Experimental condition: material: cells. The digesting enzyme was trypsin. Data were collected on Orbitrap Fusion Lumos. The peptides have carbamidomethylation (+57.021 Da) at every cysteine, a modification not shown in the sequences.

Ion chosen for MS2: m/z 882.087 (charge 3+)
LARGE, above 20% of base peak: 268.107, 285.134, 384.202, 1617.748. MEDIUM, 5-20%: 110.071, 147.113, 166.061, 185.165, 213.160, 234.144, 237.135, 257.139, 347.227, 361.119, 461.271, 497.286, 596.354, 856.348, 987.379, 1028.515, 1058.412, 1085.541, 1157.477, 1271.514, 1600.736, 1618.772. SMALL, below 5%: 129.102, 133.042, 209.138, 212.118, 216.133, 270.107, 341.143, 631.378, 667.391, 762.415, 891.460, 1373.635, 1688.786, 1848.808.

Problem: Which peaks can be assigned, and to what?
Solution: 110.07 immonium H | 129.10 y1-H2O | 133.04 immonium C(cam) | 147.11 y1 | 185.17 internal VI-CO | 209.14 internal HV-CO | 213.16 internal VI | 216.13 y2-H2O | 234.14 y2 | 237.14 internal HV | 257.14 a2 | 285.13 b2 | 347.23 y3 | 361.12 internal AEC | 384.20 b3 | 461.27 y4 | 497.29 b4 | 596.35 b5 | 631.38 y6 | 667.39 b6 | 762.42 y7 | 891.46 y8 | 1028.52 y9 | 1085.54 y10 | 1373.64 y12 | 1600.74 y14-NH3 | 1617.75 y14 | 1688.79 y15 | 1848.81 y16

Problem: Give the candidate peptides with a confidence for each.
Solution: FHVIVAECAPFCQGHEMAVNLSK
Posterior probability: 99%
Not ruled out: none

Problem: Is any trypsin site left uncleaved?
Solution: No, none.